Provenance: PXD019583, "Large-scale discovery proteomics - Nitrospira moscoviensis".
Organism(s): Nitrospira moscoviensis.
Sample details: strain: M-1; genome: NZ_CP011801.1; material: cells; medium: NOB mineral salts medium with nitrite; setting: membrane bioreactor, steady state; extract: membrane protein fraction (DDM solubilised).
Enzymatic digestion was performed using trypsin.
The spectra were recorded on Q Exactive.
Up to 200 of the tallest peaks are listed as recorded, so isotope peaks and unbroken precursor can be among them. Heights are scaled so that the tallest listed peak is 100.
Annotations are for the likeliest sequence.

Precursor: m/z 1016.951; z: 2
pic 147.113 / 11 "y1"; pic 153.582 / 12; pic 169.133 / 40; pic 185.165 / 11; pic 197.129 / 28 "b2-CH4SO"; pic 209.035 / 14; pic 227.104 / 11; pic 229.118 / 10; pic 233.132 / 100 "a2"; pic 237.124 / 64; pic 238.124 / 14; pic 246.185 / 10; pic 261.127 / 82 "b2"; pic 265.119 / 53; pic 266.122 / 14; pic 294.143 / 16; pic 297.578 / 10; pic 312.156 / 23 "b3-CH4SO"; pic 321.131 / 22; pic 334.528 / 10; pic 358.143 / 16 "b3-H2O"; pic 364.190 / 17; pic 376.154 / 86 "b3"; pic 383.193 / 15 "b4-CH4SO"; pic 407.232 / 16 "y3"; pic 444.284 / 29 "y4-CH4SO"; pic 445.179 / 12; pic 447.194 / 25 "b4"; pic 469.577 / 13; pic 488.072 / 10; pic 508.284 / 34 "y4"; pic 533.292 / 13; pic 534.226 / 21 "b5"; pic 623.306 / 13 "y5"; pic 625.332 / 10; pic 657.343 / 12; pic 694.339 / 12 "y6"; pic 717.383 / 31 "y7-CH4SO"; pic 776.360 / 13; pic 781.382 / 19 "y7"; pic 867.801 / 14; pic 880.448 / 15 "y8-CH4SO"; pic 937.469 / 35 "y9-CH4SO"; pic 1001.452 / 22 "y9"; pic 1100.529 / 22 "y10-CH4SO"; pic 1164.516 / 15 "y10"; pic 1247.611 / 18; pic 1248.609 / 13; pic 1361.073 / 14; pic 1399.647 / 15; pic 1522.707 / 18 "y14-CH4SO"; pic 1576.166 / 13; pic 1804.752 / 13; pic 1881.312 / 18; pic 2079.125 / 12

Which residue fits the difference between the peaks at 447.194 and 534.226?
A difference of 87.032 is observed; it matches serine (S), residue mass 87.032.

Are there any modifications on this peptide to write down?
The answer is yes: oxidation on M1 and oxidation on M16.

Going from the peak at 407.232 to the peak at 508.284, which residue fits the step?
Spacing 101.052 -> threonine (T), residue mass 101.048.

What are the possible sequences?
M[Oxidation]LDASSTFYGYSADTM[Oxidation]LK
P(correct): 99%
Next best: none

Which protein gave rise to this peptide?
Putative Nitrite oxidoreductase, alpha subunit (NITMOv2_4033, A0A0K2GIJ5), residues 773 to 790 (shared; other genes: 2).

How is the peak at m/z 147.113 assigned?
The peak at m/z 147.113 is y1: the last residue (K), charge 1+.

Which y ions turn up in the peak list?
y1, y3, y4, y5, y6, y7, y9 and y10.